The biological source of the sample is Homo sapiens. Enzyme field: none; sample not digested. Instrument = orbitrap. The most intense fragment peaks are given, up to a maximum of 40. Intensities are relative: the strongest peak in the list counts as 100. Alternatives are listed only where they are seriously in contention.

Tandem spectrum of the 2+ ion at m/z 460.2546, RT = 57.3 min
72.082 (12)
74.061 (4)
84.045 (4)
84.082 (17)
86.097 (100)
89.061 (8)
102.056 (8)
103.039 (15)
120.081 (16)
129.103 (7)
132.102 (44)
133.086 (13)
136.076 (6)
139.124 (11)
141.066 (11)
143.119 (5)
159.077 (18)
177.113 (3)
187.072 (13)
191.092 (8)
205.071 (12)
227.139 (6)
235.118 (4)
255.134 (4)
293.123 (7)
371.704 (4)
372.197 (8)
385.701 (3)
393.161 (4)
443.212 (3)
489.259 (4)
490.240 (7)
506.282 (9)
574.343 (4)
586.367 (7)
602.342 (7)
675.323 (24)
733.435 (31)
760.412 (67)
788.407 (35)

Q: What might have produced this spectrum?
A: GEFRQGLI
Match probability: 99%

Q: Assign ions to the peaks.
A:
132.102 y1+
586.367 y5+
733.435 y6+
187.072 b2+
490.240 b4+
675.323 b6+
788.407 b7+
385.701 b7-H2O++
159.077 a2+
760.412 a7+
489.259 int(FRQG)
84.045 immonium E-H2O
86.097 immonium L/I
102.056 immonium E
120.081 immonium F

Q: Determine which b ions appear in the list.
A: b2, b4, b6 and b7.

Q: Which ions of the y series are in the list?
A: y1, y5 and y6.